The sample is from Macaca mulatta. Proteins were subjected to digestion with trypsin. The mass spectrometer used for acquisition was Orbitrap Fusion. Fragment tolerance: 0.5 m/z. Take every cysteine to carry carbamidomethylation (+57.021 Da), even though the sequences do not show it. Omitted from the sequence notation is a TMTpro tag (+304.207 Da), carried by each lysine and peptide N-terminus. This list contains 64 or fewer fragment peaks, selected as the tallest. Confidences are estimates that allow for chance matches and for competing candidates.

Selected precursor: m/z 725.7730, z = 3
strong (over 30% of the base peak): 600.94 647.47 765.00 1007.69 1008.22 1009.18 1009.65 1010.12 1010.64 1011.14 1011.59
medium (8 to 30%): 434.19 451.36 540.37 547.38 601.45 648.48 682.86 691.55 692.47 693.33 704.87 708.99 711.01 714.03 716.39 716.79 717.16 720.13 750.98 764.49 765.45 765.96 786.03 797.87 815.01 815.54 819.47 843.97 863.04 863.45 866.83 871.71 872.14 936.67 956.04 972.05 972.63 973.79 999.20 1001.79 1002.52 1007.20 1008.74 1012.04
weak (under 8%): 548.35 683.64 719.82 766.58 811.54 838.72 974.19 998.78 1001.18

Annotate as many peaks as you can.
y1 = 451.36; y3 = 647.47; y7²⁺ = 682.86; y8²⁺ = 764.49; y9²⁺ = 815.01; y10²⁺ = 871.71; b1 = 434.19; b2 = 547.38; b4 = 811.54; precursor-H2O³⁺ = 720.13

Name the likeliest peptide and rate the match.
1. EITYGNNKPVK (prob. 0.99)